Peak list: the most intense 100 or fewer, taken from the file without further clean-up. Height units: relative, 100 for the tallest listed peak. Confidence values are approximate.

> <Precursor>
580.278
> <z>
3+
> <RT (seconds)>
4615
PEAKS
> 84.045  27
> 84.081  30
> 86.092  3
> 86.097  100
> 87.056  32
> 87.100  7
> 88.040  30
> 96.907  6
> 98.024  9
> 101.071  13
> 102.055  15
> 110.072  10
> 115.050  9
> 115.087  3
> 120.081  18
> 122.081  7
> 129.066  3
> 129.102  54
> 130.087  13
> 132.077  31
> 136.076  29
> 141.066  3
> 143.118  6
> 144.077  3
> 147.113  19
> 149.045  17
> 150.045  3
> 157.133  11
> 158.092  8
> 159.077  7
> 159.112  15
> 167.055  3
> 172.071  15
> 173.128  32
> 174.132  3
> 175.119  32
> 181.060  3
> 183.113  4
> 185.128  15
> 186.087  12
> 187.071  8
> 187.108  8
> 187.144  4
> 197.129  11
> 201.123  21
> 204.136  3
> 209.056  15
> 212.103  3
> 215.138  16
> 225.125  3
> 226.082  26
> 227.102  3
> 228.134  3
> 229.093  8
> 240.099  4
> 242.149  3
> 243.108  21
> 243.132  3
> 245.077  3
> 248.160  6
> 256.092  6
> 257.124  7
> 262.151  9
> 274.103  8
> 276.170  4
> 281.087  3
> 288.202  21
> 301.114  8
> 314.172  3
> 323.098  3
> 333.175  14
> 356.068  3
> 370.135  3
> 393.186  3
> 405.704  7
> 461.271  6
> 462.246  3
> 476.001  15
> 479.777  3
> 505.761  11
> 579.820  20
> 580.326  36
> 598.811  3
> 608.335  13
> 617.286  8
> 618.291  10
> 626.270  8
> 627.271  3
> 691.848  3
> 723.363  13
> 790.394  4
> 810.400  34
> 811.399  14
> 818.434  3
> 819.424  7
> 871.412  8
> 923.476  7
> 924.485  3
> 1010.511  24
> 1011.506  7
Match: NQNGESVSLSDFKGEK
Posterior probability: 99%
Other possibilities: -
Elemental formula: C72H115N21O29
Share of listed intensity explained: 49%
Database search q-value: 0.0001
Order not fixed by the main ion series: N1-Q2, G4-E5, S6-V7, G14-E15
Peak assignments:
mz,ion
147.113,y1
333.175,y3
461.271,y4
608.335,y5
723.363,y6
810.400,y7
405.704,y7^2
923.476,y8
462.246,y8^2
1010.511,y9
505.761,y9^2
598.811,y11^2
691.848,y13^2
243.108,b2
129.102,y1-18
130.087,y1-17
226.082,b2-17
87.056,a1
256.092,int GES-18
274.103,int GES
301.114,int NGE
84.045,imm. E-18
84.081,imm. K-17
86.097,imm. L/I
88.040,imm. D
101.071,imm. Q
102.055,imm. E
120.081,imm. F
87.100,imm. L/I+i
811.399,y7+i
924.485,y8+i
1011.506,y9+i

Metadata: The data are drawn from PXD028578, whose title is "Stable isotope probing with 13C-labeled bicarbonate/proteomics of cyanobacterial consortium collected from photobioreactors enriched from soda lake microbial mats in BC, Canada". Digestion: trypsin. Spectra were acquired by HCD fragmentation; the instrument was Q Exactive.